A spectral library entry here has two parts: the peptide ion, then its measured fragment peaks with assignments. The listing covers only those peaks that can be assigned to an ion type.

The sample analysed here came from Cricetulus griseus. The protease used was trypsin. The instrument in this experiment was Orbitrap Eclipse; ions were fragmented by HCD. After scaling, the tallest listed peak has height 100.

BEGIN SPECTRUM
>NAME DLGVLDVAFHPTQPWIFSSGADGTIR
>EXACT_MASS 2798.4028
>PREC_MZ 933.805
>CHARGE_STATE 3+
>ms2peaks
- {1010.4880, 100%} (y10)
- {286.1391, 97%} (b3)
- {201.1227, 62%} (a2)
- {863.4201, 56%} (y9)
- {1208.1062, 43%} (y22++)
- {385.2070, 43%} (b4)
- {1406.7030, 39%} (y13)
- {1732.8702, 39%} (y16)
- {229.1176, 37%} (b2)
- {1123.5697, 36%} (y11)
- {446.2706, 32%} (y4)
- {776.3868, 31%} (y8)
- {689.3545, 28%} (y7)
- {1151.5632, 25%} (y21++)
- {357.2147, 24%} (a4)
- {284.1385, 23%} (internal PW)
- {1393.7087, 22%} (b13)
- {256.1439, 16%} (internal PW-CO)
- {1094.0594, 12%} (y20++)
- {1044.5146, 11%} (y19++)
- {632.3307, 10%} (y6)
- {397.2228, 9%} (internal PWI)
- {561.3001, 8%} (y5)
- {498.2908, 8%} (b5)
- {703.8542, 8%} (y13++)
- {1292.6188, 7%} (y12-NH3)
- {1676.8519, 6%} (b15)
- {1376.6990, 6%} (b13-H2O iso1)
- {613.3191, 6%} (b6)
- {992.4849, 6%} (y10-H2O)
- {356.1719, 6%} (internal AFH)
- {697.3564, 6%} (b13++)
- {1265.6427, 5%} (b12)
- {1375.6873, 5%} (b13-H2O)
- {288.2022, 5%} (y2)
- {1199.1028, 5%} (y22-H2O++)
END SPECTRUM
Match probability: 99%